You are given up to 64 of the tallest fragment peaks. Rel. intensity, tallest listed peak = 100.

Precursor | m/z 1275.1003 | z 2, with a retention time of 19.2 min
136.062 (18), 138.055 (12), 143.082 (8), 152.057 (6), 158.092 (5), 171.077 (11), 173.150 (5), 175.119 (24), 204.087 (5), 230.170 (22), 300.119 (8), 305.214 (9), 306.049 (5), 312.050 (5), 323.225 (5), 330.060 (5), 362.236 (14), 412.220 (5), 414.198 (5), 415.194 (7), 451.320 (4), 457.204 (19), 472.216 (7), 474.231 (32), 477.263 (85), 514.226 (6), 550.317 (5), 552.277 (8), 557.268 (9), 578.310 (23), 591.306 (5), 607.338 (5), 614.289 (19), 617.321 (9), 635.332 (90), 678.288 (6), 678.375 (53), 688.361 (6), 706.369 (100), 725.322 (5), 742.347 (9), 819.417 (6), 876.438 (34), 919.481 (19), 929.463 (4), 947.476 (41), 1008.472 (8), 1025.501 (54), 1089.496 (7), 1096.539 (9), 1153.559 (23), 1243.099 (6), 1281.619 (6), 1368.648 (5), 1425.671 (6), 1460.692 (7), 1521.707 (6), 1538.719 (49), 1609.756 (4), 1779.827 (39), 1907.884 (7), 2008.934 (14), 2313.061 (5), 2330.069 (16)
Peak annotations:
mz,ion
175.119,y_1 +R
474.231,y_4 +P[Oxidation]GE
678.288,y_6 +GM[Oxidation]
1089.496,y_10
362.236,b_1 +[TMTpro]-G
477.263,b_2 +D
578.310,b_3 +T
635.332,b_4 +G
706.369,b_5 +A
819.417,b_6 +P[Oxidation]
876.438,b_7 +G
947.476,b_8 +A
1460.692,b_14
158.092,y_1-17
457.204,y_4-17
557.268,y_5-64
614.289,y_6-64
742.347,y_7-64
1025.501,y_10-64
1096.539,y_11-64
1153.559,y_12-64
1281.619,y_13-64
1368.648,y_14-64
1425.671,y_15-64
1538.719,y_16-64
1609.756,y_17-64
1779.827,y_19-64
1907.884,y_21-64
2008.934,y_22-64
617.321,b_4-18
688.361,b_5-18
929.463,b_8-18
550.317,a_3
607.338,a_4
678.375,a_5
919.481,a_8
1243.099,precursor-64^2
143.082,internal-P[Oxidation]G-28
171.077,internal-P[Oxidation]G
300.119,internal-P[Oxidation]GE
412.220,internal-P[Oxidation]GLQ
514.226,internal-P[Oxidation]GSQGA
305.214,tag ion
Proposed sequence: [TMTpro]-GDTGAP[Oxidation]GAP[Oxidation]GSQGAP[Oxidation]GLQGM[Oxidation]P[Oxidation]GER [75%]; else something else [25%]
Neutral mass: 2548.186 Da

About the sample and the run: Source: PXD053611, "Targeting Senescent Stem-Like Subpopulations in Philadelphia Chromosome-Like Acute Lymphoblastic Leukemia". The sample was prepared from Mus musculus. Sample conditions: run type: fraction series; material: leukemia cells from xenograft; health: CRLF2-rearranged Ph-like B-cell acute lymphoblastic leukemia; treatment: ruxolitinib in vivo; extract: TiO2 phosphopeptide enrichment; mixed channels: ruxolitinib 0, 3, 7, 28, 56 days in two xenograft models; fraction: 7. Digestion enzyme: trypsin. The peptide ions were fragmented by HCD; the mass spectrometer was Q Exactive HF.